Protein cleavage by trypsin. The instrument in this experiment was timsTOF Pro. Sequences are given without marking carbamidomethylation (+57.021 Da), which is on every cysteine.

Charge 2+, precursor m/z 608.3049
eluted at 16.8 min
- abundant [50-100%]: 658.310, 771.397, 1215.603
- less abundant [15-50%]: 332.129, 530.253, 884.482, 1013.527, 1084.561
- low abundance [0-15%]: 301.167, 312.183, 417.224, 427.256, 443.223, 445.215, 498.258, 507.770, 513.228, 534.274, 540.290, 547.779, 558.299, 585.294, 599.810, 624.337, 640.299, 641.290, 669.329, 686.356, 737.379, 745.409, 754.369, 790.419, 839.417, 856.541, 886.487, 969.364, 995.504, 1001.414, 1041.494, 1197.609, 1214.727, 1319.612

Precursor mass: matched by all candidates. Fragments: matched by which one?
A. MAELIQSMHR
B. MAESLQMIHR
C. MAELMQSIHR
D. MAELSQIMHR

Pick A, MAELIQSMHR. Matched b and y ions stand at 13 for A, 6 for B, 8 for C and 9 for D.

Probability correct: 99%
Explained peaks: 312.183 (y(2)); 332.129 (b(3)); 427.256 (int AELI); 443.223 (y(3)); 445.215 (b(4)); 498.258 (y(8)-H2O++); 513.228 (y(4)-NH3); 530.253 (y(4)); 534.274 (y(9)-NH3++); 540.290 (b(5)-H2O); 558.299 (b(5)); 640.299 (y(5)-H2O); 641.290 (y(5)-NH3); 658.310 (y(5)); 669.329 (b(6)-NH3); 686.356 (b(6)); 754.369 (y(6)-NH3); 771.397 (y(6)); 884.482 (y(7)); 995.504 (y(8)-H2O); 1013.527 (y(8)); 1041.494 (b(9)); 1084.561 (y(9)); 1215.603 (precursor)